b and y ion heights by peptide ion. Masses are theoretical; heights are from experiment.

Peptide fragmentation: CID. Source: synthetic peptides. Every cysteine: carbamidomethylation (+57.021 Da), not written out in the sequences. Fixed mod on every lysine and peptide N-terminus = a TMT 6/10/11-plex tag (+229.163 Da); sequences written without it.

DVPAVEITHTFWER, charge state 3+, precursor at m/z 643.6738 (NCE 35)
"304.162","3" [y2]
"345.197","7" [b1]
"438.212","33" [y6(2+)]
"444.266","20" [b2]
"490.241","16" [y3]
"541.318","2" [b3]
"545.277","25" [y8(2+)]
"596.332","15" [b9(2+)]
"609.799","12" [y9(2+)]
"612.355","62" [b4]
"637.309","50" [y4]
"659.333","4" [y10(2+)]
"694.852","1" [y11(2+)]
"711.424","65" [b5]
"720.390","13" [b11(2+)]
"738.357","71" [y5]
"743.378","6" [y12(2+)]
"792.912","1" [y13(2+)]
"813.430","11" [b12(2+)]
"840.466","100" [b6]
"875.416","66" [y6]
"877.951","28" [b13(2+)]
"953.551","24" [b7]
"976.464","47" [y7]
"1054.598","24" [b8]
"1089.548","9" [y8]
"1218.590","5" [y9]

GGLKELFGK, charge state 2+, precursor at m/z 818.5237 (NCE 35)
"287.192","2" [b1]
"344.213","8" [b2]
"347.228","3" [y4(2+)]
"376.276","100" [y1]
"407.781","18" [b4(2+)]
"433.297","41" [y2]
"457.297","14" [b3]
"472.302","31" [b5(2+)]
"528.845","15" [b6(2+)]
"580.366","60" [y3]
"590.379","27" [y6(2+)]
"602.379","57" [b7(2+)]
"630.889","55" [b8(2+)]
"646.921","25" [y7(2+)]
"675.431","45" [y8(2+)]
"693.450","86" [y4]
"822.492","15" [y5]
"943.598","77" [b5]
"1056.682","39" [b6]
"1179.750","26" [y6]
"1203.750","44" [b7]
"1260.772","52" [b8]
"1292.834","11" [y7]
"1349.856","11" [y8]

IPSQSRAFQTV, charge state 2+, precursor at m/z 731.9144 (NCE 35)
"343.254","36" [b1]
"449.769","3" [b6(2+)]
"485.288","1" [b7(2+)]
"558.822","3" [b8(2+)]
"560.791","2" [y10(2+)]
"622.851","10" [b9(2+)]
"655.398","3" [b4]
"673.375","11" [b10(2+)]
"808.431","2" [y7]
"936.490","1" [y8]
"1023.522","2" [y9]
"1120.575","100" [y10]

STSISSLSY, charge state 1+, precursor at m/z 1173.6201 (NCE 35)
"418.250","7" [b2]
"469.229","1" [y4]
"505.282","29" [b3]
"618.366","42" [b4]
"705.398","44" [b5]
"756.377","9" [y7]
"792.430","71" [b6]
"857.425","1" [y8]
"905.514","92" [b7]
"992.546","100" [b8]

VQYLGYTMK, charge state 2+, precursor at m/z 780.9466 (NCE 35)
"329.239","32" [b1]
"376.276","27" [y1]
"457.297","45" [b2]
"507.316","25" [y2]
"608.364","37" [y3]
"620.361","59" [b3]
"733.445","63" [b4]
"771.427","33" [y4]
"790.466","20" [b5]
"828.449","100" [y5]
"941.533","54" [y6]
"953.529","24" [b6]
"1054.577","16" [b7]
"1104.596","44" [y7]
"1185.618","9" [b8]
"1232.655","47" [y8]